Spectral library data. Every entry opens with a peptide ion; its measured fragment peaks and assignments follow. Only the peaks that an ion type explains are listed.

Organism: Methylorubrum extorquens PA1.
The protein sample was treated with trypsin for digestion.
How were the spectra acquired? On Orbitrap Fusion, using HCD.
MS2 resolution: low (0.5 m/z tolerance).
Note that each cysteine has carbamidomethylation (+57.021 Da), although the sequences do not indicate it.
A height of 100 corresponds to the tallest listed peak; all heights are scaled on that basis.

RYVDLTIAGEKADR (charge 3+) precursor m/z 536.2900
* m/z 862.7 intensiteit 8 b(7) isotope
* m/z 861.6 intensiteit 23 b(7)
* m/z 859.5 intensiteit 13 y(8)
* m/z 749.4 intensiteit 32 b(6) isotope
* m/z 748.5 intensiteit 74 b(6)
* m/z 747.5 intensiteit 24 y(7) isotope
* m/z 746.4 intensiteit 80 y(7)
* m/z 731.6 intensiteit 24 b(6)-H2O isotope
* m/z 730.4 intensiteit 45 b(6)-H2O
* m/z 716.8 intensiteit 19 b(13) 2+ or y(13)-H2O 2+
* m/z 676.5 intensiteit 15 y(6) isotope
* m/z 675.4 intensiteit 100 y(6)
* m/z 648.4 intensiteit 11 b(5) isotope
* m/z 647.5 intensiteit 32 b(5)
* m/z 618.3 intensiteit 13 y(5)
* m/z 530.5 intensiteit 45 precursor-H2O 3+
* m/z 489.3 intensiteit 27 y(4)
* m/z 430.2 intensiteit 28 y(8) 2+ or y(12) 3+
* m/z 373.7 intensiteit 45 y(7) 2+
* m/z 361.2 intensiteit 20 y(3)
* m/z 343.2 intensiteit 9 y(3)-H2O
* m/z 338.2 intensiteit 22 y(6) 2+
* m/z 175.1 intensiteit 23 y(1)
* m/z 129.1 intensiteit 26 a(1)
Match probability: 99%

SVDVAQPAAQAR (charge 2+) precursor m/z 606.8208
* m/z 1026.6 intensiteit 9 y(10)
* m/z 911.6 intensiteit 4 y(9)
* m/z 813.5 intensiteit 10 y(8) isotope
* m/z 812.6 intensiteit 37 y(8)
* m/z 795.5 intensiteit 4 y(8)-NH3
* m/z 742.6 intensiteit 6 y(7) isotope
* m/z 741.5 intensiteit 27 y(7)
* m/z 614.4 intensiteit 22 y(6) isotope
* m/z 613.3 intensiteit 100 y(6)
* m/z 582.3 intensiteit 4 b(6)-H2O
* m/z 516.2 intensiteit 4 y(5)
* m/z 472.1 intensiteit 6 b(5)
* m/z 454.2 intensiteit 8 b(5)-H2O
* m/z 444.2 intensiteit 8 a(5)
* m/z 401.1 intensiteit 14 b(4)
* m/z 383.2 intensiteit 5 b(4)-H2O
* m/z 374.2 intensiteit 6 y(3)
* m/z 373.1 intensiteit 20 a(4)
* m/z 302.1 intensiteit 37 b(3)
* m/z 187.1 intensiteit 26 b(2)
* m/z 159.1 intensiteit 24 a(2)
Match probability: 98%

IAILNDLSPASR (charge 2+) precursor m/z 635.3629
* m/z 1085.7 intensiteit 21 y(10)
* m/z 973.6 intensiteit 18 y(9) isotope
* m/z 972.7 intensiteit 60 y(9)
* m/z 860.5 intensiteit 27 y(8) isotope
* m/z 859.4 intensiteit 100 y(8)
* m/z 746.5 intensiteit 18 y(7) isotope
* m/z 745.4 intensiteit 58 y(7)
* m/z 630.4 intensiteit 40 y(6)
* m/z 622.4 intensiteit 16 b(6)-H2O
* m/z 518.1 intensiteit 13 y(5) isotope
* m/z 517.2 intensiteit 65 y(5)
* m/z 430.2 intensiteit 75 y(4)
* m/z 412.3 intensiteit 18 y(4)-H2O
* m/z 298.3 intensiteit 56 b(3)
* m/z 185.1 intensiteit 77 b(2)
* m/z 157.1 intensiteit 34 a(2) or y(1)-H2O
Match probability: 99%

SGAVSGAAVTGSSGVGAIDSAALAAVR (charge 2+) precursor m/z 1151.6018
* m/z 1602.9 intensiteit 43 y(18)
* m/z 1501.9 intensiteit 48 y(17)
* m/z 1357.8 intensiteit 31 y(15)
* m/z 1270.7 intensiteit 34 y(14)
* m/z 1114.7 intensiteit 100 y(12)
* m/z 986.7 intensiteit 32 y(10)
* m/z 873.5 intensiteit 30 y(9)
* m/z 758.6 intensiteit 33 y(8)
* m/z 700.4 intensiteit 49 b(9)
* m/z 682.5 intensiteit 36 b(9)-H2O
* m/z 607.4 intensiteit 33 y(13) 2+
* m/z 601.3 intensiteit 48 b(8)
* m/z 600.7 intensiteit 35 y(6)
* m/z 583.4 intensiteit 61 b(8)-H2O
* m/z 573.4 intensiteit 40 a(8)
* m/z 530.2 intensiteit 36 b(7)
* m/z 345.2 intensiteit 29 y(3)
* m/z 175.2 intensiteit 25 y(1)
Match probability: 99%